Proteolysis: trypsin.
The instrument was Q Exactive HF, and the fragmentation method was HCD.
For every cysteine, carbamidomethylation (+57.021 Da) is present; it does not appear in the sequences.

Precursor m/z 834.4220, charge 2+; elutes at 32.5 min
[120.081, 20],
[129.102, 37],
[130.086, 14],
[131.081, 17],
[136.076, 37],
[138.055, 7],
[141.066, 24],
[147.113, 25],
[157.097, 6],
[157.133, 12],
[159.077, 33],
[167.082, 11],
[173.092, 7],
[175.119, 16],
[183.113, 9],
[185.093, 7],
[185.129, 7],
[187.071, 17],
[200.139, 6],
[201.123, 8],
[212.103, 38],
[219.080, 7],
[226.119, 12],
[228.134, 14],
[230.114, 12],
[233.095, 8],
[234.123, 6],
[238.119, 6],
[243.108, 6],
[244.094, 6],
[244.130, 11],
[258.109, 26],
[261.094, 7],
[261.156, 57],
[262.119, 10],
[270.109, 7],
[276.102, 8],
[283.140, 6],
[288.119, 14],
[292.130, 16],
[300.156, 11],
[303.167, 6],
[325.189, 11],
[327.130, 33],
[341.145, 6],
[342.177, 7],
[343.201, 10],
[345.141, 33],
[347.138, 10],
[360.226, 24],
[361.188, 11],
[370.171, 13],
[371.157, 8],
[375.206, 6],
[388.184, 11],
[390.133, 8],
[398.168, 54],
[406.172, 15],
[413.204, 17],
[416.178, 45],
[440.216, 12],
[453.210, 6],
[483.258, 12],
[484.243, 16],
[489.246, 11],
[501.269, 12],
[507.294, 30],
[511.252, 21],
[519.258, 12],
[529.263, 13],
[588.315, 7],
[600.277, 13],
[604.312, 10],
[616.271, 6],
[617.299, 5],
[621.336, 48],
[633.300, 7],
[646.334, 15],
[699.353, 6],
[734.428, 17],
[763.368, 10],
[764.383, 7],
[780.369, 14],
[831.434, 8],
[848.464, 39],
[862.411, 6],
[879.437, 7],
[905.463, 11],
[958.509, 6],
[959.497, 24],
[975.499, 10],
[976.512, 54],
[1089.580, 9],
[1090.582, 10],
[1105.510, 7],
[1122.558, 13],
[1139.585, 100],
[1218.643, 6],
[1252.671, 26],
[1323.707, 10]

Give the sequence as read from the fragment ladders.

For the precursor at m/z 834.4220 in charge state 2+, the neutral mass is 1666.829 Da.

The y-ion series, read from the C-terminus, with a start of 19.018 (water plus a proton):
y1 147.113: +128.095 = K
y2 261.156: +114.043 = N
y3 360.226: +99.070 = V
y4 507.294: +147.068 = F
y5 621.336: +114.042 = N
y7 848.464: +227.128 = a gap that fits A + R, or L/I + N, or Q + V (order open)
y9 1139.585: +291.121 = a gap that fits Q + Y (order open)
y10 1252.671: +113.086 = L/I
y11 1323.707: +71.036 = A
MH+ - last y ion: 344.13 = an unread stretch

b series, read from the N-terminus, starting from a proton (1.007):
b2 159.077: +158.070 = a gap that fits A + S, or G + T (order open)
b3 230.114: +71.037 = A
b4 345.141: +115.027 = D
b5 416.178: +71.037 = A
b6 529.263: +113.085 = L/I

These steps get as far as [158.070 Da]ADAL[291.121 Da][227.128 Da]NFVNK, leaving the gaps open. Each L may be isoleucine.

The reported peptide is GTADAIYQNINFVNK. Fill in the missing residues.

- GT: calculated 158.069, observed 158.070
- YQ: calculated 291.122, observed 291.121
- NI: calculated 227.127, observed 227.128
Calculated mass 1666.831 Da; observed 1666.829 Da.

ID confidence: 99%
Fragment assignments: 120.081 immonium F; 129.102 y1-H2O; 130.086 y1-NH3; 131.081 a2; 136.076 immonium Y; 141.066 b2-H2O; 147.113 y1; 157.133 int(AI-CO); 159.077 b2; 173.092 int(TA); 185.129 int(AI); 187.071 int(AD); 200.139 int(NI-CO); 212.103 b3-H2O; 228.134 int(NI); 230.114 b3; 234.123 int(NF-CO); 243.108 int(QN); 244.130 y2-NH3; 258.109 int(ADA); 261.156 y2; 262.119 int(NF); 270.109 int(TAD-H2O); 288.119 int(TAD); 292.130 int(YQ); 300.156 int(DAI); 327.130 b4-H2O; 342.177 int(NIN); 343.201 y3-NH3; 345.141 b4; 360.226 y3; 361.188 int(NFV); 375.206 int(INF); 388.184 a5; 398.168 b5-H2O; 406.172 int(YQN); 416.178 b5; 489.246 int(NINF); 501.269 a6; 507.294 y4; 511.252 b6-H2O; 519.258 int(IYQN); 529.263 b6; 604.312 y5-NH3; 621.336 y5; 831.434 y7-NH3; 848.464 y7; 959.497 y8-NH3; 1122.558 y9-NH3; 1139.585 y9; 1252.671 y10; 1323.707 y11